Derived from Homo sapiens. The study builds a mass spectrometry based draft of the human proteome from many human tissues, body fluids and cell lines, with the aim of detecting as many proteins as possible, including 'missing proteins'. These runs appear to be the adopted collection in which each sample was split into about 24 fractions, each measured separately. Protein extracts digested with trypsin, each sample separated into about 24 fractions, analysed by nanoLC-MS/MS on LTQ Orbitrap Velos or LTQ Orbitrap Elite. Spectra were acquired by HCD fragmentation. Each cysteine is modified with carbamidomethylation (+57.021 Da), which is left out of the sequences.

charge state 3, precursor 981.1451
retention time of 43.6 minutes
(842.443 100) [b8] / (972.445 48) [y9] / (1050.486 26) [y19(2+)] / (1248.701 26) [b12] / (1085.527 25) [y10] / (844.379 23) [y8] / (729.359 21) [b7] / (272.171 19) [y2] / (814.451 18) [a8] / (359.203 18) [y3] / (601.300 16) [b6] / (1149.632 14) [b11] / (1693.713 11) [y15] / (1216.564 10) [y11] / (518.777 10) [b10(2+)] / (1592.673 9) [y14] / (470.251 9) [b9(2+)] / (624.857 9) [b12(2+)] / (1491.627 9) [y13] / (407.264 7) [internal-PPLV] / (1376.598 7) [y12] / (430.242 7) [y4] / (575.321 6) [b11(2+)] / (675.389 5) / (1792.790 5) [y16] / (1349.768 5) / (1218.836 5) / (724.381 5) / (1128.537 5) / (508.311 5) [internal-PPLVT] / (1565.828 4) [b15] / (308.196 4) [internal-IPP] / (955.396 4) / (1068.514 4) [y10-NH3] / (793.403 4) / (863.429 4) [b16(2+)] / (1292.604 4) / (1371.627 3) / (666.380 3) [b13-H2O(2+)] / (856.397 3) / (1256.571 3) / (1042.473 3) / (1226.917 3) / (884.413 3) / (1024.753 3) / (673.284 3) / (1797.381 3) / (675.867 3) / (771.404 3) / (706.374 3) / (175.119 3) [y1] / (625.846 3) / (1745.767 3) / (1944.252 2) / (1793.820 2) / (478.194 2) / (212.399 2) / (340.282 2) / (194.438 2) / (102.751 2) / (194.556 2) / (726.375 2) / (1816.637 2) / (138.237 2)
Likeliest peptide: ATNTRGQIPPLVTTDCMIQDQGNASPR
ID confidence: 0.99
Monoisotopic mass: 2940.4182 Da
Mass error: -1.6 ppm
Protein match: Protein transport protein Sec24D (SEC24D, O94855)
Protein's organism: Homo sapiens
Order not shown by the fragments: A1-G6, D20-N23